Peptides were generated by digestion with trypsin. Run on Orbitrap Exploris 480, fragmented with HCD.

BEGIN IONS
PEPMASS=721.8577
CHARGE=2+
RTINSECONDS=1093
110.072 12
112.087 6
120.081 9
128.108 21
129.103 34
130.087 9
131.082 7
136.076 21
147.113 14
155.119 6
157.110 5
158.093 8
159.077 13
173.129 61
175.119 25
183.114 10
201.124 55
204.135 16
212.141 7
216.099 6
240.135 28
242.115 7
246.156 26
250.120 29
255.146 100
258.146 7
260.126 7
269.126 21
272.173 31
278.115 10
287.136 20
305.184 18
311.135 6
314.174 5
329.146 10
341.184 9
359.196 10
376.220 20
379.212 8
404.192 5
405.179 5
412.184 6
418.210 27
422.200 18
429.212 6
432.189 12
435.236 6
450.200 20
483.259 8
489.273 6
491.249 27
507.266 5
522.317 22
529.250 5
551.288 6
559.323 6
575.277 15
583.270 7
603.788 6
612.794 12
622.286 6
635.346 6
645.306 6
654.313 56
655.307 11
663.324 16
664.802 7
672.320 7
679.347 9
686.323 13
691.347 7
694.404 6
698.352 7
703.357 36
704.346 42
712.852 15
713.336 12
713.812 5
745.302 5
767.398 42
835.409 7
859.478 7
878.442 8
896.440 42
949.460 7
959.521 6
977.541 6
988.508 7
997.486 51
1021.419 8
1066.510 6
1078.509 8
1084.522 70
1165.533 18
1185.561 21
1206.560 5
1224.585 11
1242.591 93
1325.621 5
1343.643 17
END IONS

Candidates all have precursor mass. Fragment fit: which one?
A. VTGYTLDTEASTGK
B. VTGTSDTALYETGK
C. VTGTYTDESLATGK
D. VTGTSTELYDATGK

D (VTGTSTELYDATGK). Per candidate, the matched b and y ions number 10 for A, 12 for B, 12 for C and 17 for D.

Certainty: secure
Fragment matches: 1242.591 [y_12]; 1084.522 [y_10]; 173.129 [a_2]; 654.313 [y_6]; 201.124 [b_2]; 997.486 [y_9]; 767.398 [y_7]; 896.440 [y_8]; 129.103 [y_1-H2O]; 240.135 [b_3-H2O]; 491.249 [y_5]; 1185.561 [y_11]; 136.076 [Y immonium]; 376.220 [y_4]; 305.184 [y_3]; 1343.643 [y_13]; 663.324 [y_13-H2O++]; 204.135 [y_2]; 712.852 [p-H2O++]; 147.113 [y_1]; 159.077 [internal-TG]; 612.794 [y_12-H2O++]; 1224.585 [y_12-H2O]; 183.114 [b_2-H2O]; 359.196 [b_4]; 341.184 [b_4-H2O]; 130.087 [y_1-NH3]; 672.320 [y_13++]; 242.115 [internal-TGT-H2O]; 260.126 [internal-TGT]; 131.082 [internal-TG-CO]; 258.146 [b_3]; 1066.510 [y_10-H2O]; 1325.621 [y_13-H2O]